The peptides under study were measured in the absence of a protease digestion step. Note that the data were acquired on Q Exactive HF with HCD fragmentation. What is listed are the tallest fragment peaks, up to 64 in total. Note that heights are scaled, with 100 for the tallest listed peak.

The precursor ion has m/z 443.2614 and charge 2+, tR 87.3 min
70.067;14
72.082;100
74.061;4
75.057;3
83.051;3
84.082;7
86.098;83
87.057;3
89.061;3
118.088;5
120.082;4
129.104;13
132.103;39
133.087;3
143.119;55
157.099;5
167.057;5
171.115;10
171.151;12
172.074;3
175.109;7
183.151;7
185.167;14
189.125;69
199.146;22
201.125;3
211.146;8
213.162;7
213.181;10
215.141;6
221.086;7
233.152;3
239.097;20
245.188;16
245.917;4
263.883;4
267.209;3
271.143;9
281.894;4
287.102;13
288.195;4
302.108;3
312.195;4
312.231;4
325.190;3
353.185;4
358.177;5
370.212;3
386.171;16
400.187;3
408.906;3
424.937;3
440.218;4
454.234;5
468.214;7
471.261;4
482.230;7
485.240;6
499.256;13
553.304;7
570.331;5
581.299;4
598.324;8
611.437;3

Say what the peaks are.
132.10 → y1
189.13 → y2
288.20 → y3
213.16 → b2
499.26 → b5
598.32 → b6
171.12 → y2-H2O
482.23 → b5-NH3
581.30 → b6-NH3
185.17 → a2
471.26 → a5
570.33 → a6
129.10 → internal-VG-CO
157.10 → internal-VG
171.15 → internal-VV-CO
172.07 → internal-GN
199.15 → internal-VV
271.14 → internal-GNV
287.10 → internal-DGN
370.21 → internal-GNVV
386.17 → internal-DGNV
400.19 → internal-LDGN
72.08 → Imm-V
86.10 → Imm-L/I
87.06 → Imm-N

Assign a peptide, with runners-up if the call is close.
* VLDGNVVGI (confidence 0.99)

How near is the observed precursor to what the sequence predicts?
The expected m/z is 443.2556, making the error +13.0 ppm.

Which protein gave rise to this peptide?
N-acetylaspartate synthetase (NAT8L, Q8N9F0), residues 188 to 196.